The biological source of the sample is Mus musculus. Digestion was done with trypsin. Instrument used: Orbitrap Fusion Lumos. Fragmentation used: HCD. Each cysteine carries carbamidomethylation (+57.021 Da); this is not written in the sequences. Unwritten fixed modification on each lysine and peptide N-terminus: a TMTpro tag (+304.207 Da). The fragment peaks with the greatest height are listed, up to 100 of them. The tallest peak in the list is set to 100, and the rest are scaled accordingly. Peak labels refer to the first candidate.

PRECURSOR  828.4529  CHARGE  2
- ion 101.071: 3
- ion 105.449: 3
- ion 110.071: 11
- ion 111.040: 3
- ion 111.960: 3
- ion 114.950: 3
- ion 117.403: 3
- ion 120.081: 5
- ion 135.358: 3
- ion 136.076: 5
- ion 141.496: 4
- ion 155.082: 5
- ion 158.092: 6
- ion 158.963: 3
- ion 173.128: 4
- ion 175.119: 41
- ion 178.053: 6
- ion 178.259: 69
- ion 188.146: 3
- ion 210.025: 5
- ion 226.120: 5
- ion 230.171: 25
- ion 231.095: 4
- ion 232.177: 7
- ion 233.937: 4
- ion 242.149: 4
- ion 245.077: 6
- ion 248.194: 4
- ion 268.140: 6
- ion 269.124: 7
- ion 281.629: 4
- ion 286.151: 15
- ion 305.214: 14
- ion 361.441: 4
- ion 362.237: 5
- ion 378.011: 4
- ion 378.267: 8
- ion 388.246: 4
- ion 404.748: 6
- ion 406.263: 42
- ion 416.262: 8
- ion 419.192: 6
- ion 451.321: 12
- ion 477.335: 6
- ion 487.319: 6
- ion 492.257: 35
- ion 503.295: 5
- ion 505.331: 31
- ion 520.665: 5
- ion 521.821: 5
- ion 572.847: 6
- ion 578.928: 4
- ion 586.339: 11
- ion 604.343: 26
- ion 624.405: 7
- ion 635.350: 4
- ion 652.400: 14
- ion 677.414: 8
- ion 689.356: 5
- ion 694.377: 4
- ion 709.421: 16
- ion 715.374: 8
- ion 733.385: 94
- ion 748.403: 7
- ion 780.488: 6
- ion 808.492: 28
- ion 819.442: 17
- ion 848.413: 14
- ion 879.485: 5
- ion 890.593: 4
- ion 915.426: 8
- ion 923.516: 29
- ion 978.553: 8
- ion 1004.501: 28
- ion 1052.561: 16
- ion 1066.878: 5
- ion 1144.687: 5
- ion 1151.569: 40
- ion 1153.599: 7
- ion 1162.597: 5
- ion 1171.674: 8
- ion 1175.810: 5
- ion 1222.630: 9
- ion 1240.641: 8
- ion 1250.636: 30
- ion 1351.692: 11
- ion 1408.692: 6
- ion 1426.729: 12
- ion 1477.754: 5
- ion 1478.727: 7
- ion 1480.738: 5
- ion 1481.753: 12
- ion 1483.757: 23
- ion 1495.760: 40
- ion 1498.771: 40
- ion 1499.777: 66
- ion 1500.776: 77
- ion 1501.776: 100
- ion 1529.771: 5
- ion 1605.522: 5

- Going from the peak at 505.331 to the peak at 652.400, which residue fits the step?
  A residue mass of 147.068, that of phenylalanine (F), matches the observed gap of 147.069.

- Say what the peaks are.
  175.12 (y1 +R) | 416.26 (y3 +LQ) | 503.30 (y4 +S) | 604.34 (y5 +T) | 733.39 (y6 +E) | 848.41 (y7 +D) | 1004.50 (y9 +GV) | 1151.57 (y10 +F) | 1250.64 (y11 +V) | 406.26 (b1 +T) | 505.33 (b2 +V) | 652.40 (b3 +F) | 709.42 (b4 +G) | 808.49 (b5 +V) | 923.52 (b6 +D) | 1052.56 (b7 +E) | 1153.60 (b8 +T) | 1240.64 (b9 +S) | 158.09 (y1-NH3) | 286.15 (y2-NH3) | 715.37 (y6-H2O) | 487.32 (b2-H2O) | 1222.63 (b9-H2O) | 378.27 (a1) | 477.34 (a2) | 624.41 (a3) | 819.44 (precursor-H2O²⁺) | 242.15 (internal-LQ) | 245.08 (internal-DE) | 419.19 (internal-FGVD) | 101.07 (imm(Q)) | 120.08 (imm(F)) | 305.21 (cleaved tag)

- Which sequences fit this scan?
  TVFGVDETSLQR
Reliability: almost certain
Not ruled out: none close

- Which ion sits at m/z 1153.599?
  At m/z 1153.599 the ion is b8, which denotes the first 8 residues (TVFGVDET), charge 1+.

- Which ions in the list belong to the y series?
  y1, y3, y4, y5, y6, y7, y9, y10 and y11.

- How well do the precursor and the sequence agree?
  The theoretical value, m/z 828.4498, yields a relative error of +3.7 ppm.

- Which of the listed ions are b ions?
  b1, b2, b3, b4, b5, b6, b7, b8 and b9.